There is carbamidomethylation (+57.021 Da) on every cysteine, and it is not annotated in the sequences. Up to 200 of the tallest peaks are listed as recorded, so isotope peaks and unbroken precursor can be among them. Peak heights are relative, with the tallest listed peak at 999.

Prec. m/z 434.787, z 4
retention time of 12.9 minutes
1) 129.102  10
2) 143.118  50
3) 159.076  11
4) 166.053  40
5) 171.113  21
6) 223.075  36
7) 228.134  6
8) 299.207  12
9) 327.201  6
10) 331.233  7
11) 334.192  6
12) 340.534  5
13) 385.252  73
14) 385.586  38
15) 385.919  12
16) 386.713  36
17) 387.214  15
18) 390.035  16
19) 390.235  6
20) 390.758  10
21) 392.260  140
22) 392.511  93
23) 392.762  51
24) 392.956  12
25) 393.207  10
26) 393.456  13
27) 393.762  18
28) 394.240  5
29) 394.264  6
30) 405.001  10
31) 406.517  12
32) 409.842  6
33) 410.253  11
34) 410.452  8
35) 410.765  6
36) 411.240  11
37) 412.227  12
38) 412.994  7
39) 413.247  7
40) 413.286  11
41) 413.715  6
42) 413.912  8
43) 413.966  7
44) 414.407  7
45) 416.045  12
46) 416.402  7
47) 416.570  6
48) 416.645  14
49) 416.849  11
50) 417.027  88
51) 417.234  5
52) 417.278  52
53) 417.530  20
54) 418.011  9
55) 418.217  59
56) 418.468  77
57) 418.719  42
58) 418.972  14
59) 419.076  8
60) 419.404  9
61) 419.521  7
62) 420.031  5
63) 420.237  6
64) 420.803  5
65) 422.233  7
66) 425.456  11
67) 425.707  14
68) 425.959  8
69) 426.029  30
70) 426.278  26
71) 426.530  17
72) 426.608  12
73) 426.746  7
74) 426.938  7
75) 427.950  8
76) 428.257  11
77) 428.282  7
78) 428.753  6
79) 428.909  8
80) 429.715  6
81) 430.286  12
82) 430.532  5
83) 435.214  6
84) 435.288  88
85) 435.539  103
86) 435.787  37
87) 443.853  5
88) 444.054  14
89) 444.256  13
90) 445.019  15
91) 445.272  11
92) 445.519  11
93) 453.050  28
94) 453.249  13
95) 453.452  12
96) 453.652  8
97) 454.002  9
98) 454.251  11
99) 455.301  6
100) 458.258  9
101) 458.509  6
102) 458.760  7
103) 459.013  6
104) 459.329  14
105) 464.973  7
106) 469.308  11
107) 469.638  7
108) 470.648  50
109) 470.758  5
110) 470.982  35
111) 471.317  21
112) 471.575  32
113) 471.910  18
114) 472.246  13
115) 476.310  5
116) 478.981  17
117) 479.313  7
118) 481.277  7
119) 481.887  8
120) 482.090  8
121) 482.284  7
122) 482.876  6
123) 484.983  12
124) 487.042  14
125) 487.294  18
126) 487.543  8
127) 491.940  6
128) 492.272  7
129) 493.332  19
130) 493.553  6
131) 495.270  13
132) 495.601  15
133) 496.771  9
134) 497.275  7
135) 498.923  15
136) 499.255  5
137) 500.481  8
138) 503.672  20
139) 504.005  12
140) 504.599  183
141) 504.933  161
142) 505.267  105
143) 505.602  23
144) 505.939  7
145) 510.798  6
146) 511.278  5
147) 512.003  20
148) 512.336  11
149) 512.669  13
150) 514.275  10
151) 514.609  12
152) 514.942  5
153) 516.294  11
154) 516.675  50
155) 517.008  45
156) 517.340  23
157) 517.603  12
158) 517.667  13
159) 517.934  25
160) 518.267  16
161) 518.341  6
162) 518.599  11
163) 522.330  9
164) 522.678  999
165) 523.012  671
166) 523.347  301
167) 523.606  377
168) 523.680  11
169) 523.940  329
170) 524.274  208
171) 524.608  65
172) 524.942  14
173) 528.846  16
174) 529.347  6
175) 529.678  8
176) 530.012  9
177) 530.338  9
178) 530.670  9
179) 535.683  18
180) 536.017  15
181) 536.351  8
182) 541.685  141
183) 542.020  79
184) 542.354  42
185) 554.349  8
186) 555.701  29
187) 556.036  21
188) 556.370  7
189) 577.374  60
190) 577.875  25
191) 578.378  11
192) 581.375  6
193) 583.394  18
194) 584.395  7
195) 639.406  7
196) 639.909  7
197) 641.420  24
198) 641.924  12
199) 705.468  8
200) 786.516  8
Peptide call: AVGVKKPAAKGAAKKKAL (prob. 0.99)
Formula: C79H146N24O19
Calculated monoisotopic mass: 1735.1196 Da
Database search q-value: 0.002
Species: Chlamydomonas reinhardtii
Marked peaks: 143.118 -> a2, 171.113 -> b2, 228.134 -> b3, 299.207 -> a4, 327.201 -> b4, 331.233 -> y3, 385.252 -> y12+++, 385.586 -> y12+++ isotope, 385.919 -> y12+++ 2nd isotope, 392.260 -> y16++++, 392.511 -> y16++++ isotope, 392.762 -> y16++++ 2nd isotope, 413.286 -> int GVKK, 417.027 -> y17++++, 417.278 -> y17++++ isotope, 417.530 -> y17++++ 2nd isotope, 426.608 -> b14+++, 426.938 -> b14+++ isotope, 427.950 -> y13+++, 428.282 -> y13+++ isotope, 430.286 -> p-H2O++++, 430.532 -> p-NH3++++, 455.301 -> b5, 459.329 -> y4, 469.308 -> b15+++, 469.638 -> b15+++ isotope, 470.648 -> y14+++, 470.982 -> y14+++ isotope, 471.317 -> y14+++ 2nd isotope, 493.332 -> y10++, 503.672 -> y15+++, 504.005 -> y15+++ isotope, 512.003 -> b16+++, 512.336 -> b16+++ isotope, 512.669 -> b16+++ 2nd isotope, 522.678 -> y16+++, 523.012 -> y16+++ isotope, 523.347 -> y16+++ 2nd isotope, 523.680 -> y16+++ 3rd isotope, 528.846 -> y11++, 529.347 -> y11++ isotope, 535.683 -> b17+++, 536.017 -> b17+++ isotope, 536.351 -> b17+++ 2nd isotope, 555.701 -> y17+++, 556.036 -> y17+++ isotope, 556.370 -> y17+++ 2nd isotope, 577.374 -> y12++, 577.875 -> y12++ isotope, 578.378 -> y12++ 2nd isotope, 583.394 -> b6, 584.395 -> b6 isotope, 639.406 -> b14++, 639.909 -> b14++ isotope, 641.420 -> y13++, 641.924 -> y13++ isotope, 705.468 -> y14++, 786.516 -> y8

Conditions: Species of origin: Chlamydomonas reinhardtii. Native lysate fractionated on BioSep SEC-s-4000; fractions crosslinked with 0.5 mM DSSO for 1 h, ultrafiltered, reduced/alkylated, digested with trypsin or chymotrypsin, C18 desalted; Orbitrap Fusion Lumos, 135 min data-dependent MS2 (CID) and MS3 (HCD) crosslink method. Proteins were digested with chymotrypsin. Tandem mass spectra were obtained on Orbitrap Fusion Lumos by means of CID fragmentation.